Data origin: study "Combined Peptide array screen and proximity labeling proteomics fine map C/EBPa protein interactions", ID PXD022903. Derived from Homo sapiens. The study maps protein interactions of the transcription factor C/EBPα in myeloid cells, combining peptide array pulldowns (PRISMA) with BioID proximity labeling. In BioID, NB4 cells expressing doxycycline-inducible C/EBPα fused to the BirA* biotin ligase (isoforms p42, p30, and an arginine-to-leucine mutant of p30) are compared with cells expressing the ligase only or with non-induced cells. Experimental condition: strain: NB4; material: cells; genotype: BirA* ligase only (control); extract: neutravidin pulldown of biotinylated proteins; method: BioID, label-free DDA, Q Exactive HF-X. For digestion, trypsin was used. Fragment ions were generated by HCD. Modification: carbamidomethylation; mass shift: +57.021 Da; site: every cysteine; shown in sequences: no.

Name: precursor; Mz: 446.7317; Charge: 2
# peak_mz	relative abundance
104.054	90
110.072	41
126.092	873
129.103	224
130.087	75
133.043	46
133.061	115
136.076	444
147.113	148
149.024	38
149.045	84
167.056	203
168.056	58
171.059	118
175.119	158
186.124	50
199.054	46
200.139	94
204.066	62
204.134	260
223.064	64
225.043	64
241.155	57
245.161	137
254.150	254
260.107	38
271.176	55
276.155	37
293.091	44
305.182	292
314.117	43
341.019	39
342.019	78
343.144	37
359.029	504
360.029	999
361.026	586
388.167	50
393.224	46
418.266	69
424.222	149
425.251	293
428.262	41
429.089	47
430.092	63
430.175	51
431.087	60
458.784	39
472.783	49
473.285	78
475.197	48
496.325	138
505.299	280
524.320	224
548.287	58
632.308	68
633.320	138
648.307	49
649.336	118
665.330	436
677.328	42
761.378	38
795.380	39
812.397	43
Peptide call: QSQMLGTK (weak, 60%); or NICKTEK (very weak, 10%); or anything else (very weak, 30%)
Fragment assignments under the best match: 147.11 is y1+, 305.18 is y3+, 418.27 is y4+, 475.20 is b4+, 129.10 is y1-H2O+, 130.09 is y1-NH3+, 104.05 is M immonium